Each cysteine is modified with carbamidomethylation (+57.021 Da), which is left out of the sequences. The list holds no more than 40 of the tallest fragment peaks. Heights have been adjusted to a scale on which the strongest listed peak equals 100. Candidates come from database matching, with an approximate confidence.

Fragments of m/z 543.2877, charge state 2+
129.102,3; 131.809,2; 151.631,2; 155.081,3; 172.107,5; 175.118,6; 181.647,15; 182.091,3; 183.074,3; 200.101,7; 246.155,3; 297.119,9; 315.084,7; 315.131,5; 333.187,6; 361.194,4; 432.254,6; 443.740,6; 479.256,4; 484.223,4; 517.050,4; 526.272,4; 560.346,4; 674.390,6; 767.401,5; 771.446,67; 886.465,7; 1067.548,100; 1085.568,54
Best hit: QADPNKVSAR
Posterior probability: 0.99
Alternative assignments: n/a
Modifications: none
Formula: C44H76N16O16
Theoretical neutral mass: 1084.5625 Da
Error: -1.5 ppm
Explained intensity: 57%
From protein: RNA-splicing ligase RtcB homolog (RTCB, Q9Y3I0)
Position in protein: 201-210
Cleavage: one end was not made by the enzyme
Marked peaks:
| m/z | ion |
|---|---|
| 172.107 | a2 |
| 175.118 | y1 |
| 182.091 | b2-H2O |
| 183.074 | b2-NH3 |
| 200.101 | b2 |
| 246.155 | y2 |
| 297.119 | b3-H2O |
| 315.131 | b3 |
| 333.187 | y3 |
| 432.254 | y4 |
| 443.740 | y8++ |
| 479.256 | y9++ |
| 560.346 | y5 |
| 674.390 | y6 |
| 771.446 | y7 |
| 886.465 | y8 |
| 1085.568 | precursor |

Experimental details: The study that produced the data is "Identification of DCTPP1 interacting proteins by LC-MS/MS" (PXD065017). The analysed material came from Homo sapiens. Proteins were proteolysed with trypsin. Which instrument? Orbitrap Eclipse. These are deconvoluted peaks, so an ion of higher charge, the precursor included, can appear at its 1+ m/z.